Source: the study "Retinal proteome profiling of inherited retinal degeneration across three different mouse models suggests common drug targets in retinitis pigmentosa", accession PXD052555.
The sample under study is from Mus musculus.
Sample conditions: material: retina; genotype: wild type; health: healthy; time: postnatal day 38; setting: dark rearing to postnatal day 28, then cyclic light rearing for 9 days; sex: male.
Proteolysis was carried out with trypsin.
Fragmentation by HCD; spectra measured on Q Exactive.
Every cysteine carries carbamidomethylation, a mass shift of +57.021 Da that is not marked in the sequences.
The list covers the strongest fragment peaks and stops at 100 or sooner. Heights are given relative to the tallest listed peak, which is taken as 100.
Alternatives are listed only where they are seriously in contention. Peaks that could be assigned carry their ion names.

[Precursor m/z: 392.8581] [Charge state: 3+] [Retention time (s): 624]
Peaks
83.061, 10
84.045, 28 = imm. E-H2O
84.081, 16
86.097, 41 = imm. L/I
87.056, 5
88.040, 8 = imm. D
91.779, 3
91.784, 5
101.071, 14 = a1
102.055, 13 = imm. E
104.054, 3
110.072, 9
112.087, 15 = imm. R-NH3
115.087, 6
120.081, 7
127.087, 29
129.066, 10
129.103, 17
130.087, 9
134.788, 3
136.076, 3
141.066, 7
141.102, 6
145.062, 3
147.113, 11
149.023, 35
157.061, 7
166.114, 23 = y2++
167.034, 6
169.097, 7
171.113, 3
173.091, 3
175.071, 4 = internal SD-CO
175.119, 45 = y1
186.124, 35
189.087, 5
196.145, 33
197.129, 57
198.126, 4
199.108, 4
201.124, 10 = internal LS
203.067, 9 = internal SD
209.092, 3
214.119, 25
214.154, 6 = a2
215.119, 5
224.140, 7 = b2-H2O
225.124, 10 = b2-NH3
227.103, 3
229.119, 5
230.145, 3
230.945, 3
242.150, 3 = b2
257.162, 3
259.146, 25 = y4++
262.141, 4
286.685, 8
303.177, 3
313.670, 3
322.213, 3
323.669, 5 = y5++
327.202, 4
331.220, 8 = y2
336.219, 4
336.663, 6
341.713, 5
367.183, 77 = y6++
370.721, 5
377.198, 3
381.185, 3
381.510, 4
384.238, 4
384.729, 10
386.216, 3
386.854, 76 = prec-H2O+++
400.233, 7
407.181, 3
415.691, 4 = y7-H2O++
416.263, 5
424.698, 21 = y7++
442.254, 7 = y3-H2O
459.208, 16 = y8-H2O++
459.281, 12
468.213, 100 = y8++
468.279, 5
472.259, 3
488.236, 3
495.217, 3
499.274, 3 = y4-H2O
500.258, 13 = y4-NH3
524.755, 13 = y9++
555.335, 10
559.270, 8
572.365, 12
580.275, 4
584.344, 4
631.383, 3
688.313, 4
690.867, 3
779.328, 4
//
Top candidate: QLSDSEGERR
Reliability: 99%
Mods: none
Formula: C45H77N17O20
Error: -0.5 ppm
Share of listed intensity explained: 51%
Bonds covered: 8 of 9
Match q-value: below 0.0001
From protein: Rootletin (Crocc, Q8CJ40)
Measured neutral mass: 1175.552 Da